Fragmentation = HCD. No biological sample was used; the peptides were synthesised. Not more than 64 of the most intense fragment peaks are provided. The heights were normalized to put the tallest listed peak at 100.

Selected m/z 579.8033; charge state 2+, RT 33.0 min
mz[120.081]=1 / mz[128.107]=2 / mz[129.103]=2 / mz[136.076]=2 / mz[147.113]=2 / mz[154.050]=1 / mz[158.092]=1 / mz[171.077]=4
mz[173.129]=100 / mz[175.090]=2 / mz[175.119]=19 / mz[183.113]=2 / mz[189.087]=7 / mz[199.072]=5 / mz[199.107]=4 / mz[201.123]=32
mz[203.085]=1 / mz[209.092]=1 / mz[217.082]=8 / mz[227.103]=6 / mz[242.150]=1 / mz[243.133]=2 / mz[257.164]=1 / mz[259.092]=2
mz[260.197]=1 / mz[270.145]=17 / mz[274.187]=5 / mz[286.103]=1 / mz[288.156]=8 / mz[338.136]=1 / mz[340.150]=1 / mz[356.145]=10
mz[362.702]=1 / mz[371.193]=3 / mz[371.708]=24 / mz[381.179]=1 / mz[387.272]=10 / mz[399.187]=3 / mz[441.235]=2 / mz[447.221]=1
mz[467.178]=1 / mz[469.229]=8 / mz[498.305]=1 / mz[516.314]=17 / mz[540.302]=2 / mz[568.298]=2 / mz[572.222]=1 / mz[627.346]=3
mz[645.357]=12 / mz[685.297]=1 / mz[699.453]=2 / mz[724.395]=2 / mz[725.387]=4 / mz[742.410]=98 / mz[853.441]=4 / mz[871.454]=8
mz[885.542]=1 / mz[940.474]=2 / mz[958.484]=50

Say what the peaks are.
- 173.13: a2
- 742.41: y6
- 958.48: y8
- 201.12: b2
- 371.71: y6++
- 175.12: y1
- 270.15: b3-H2O
- 516.31: y4
- 645.36: y5
- 356.15: internal-EPE
- 387.27: y3
- 871.45: y7
- 469.23: internal-PEEL
- 217.08: internal-SE
- 288.16: b3
- 189.09: internal-SE-CO
- 227.10: internal-EP
- 199.07: internal-SE-H2O
- 274.19: y2
- 853.44: y7-H2O
- 725.39: y6-NH3
- 199.11: internal-EP-CO
- 399.19: b4-H2O
- 627.35: y5-H2O
- 568.30: internal-PEELV
- 940.47: y8-H2O
- 183.11: b2-H2O
- 243.13: internal-EL
- 259.09: internal-EE
- 724.40: y6-H2O
- 209.09: internal-EP-H2O
- 158.09: y1-NH3
- 362.70: y6-H2O++
- 338.14: internal-EPE-H2O
- 257.16: y2-NH3
- 498.31: y4-H2O

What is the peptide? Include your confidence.
SLSEPEELVR (prob. 0.99)

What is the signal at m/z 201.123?
The ion b2 accounts for m/z 201.123: the first 2 residues (SL), charge 1+.